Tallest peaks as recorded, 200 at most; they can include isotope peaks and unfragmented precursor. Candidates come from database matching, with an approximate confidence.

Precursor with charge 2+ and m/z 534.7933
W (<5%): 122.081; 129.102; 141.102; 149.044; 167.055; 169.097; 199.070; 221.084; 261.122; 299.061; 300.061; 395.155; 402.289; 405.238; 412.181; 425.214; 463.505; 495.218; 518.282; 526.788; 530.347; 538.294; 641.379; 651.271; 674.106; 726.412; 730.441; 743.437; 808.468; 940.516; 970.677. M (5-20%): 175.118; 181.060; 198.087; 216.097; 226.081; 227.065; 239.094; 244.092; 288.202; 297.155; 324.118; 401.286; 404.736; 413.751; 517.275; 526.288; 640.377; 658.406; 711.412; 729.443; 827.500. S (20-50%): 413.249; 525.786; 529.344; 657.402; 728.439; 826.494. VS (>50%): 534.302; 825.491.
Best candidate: QDPAQQILR
Assignment confidence: 99%
Modifications: none; Formula: C45H77N15O15; Backbone bonds with an ion: 8 of 8; From protein: Uncharacterized protein (SS50377_14318, V6LM35); Residues: 27-35; Taxon: Spironucleus salmonicida; Observed mass: 1067.572 Da
Peaks accounted for: internal-PA-CO = 141.102, internal-PA = 169.097, y1 = 175.118, a2 = 216.097, b2-H2O = 226.081, b2-NH3 = 227.065, b2 = 244.092, y2 = 288.202, internal-PAQ = 297.155, b3-NH3 = 324.118, b4-NH3 = 395.155, y3 = 401.286, y3 13C = 402.289, y7-NH3^2+ = 404.736, y7-NH3^2+ 13C = 405.238, b4 = 412.181, y7^2+ = 413.249, y7^2+ 13C = 413.751, internal-PAQQ = 425.214, precursor-H2O^2+ = 525.786, precursor-H2O^2+ 13C = 526.288, precursor-H2O^2+ 13C2 = 526.788, y4 = 529.344, y4 13C = 530.347, internal-PAQQI = 538.294, y5-NH3 = 640.377, y5-NH3 13C = 641.379, b6-NH3 = 651.271, y5 = 657.402, y5 13C = 658.406, y6-NH3 = 711.412, y6 = 728.439, y6 13C = 729.443, y6 13C2 = 730.441, y7-NH3 = 808.468, y7 = 825.491, y7 13C = 826.494, y7 13C2 = 827.500, y8 = 940.516

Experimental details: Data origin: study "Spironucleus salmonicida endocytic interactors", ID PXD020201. Sample from Spironucleus salmonicida. Peptides were generated by digestion with trypsin. MS/MS acquired on Orbitrap Fusion Lumos.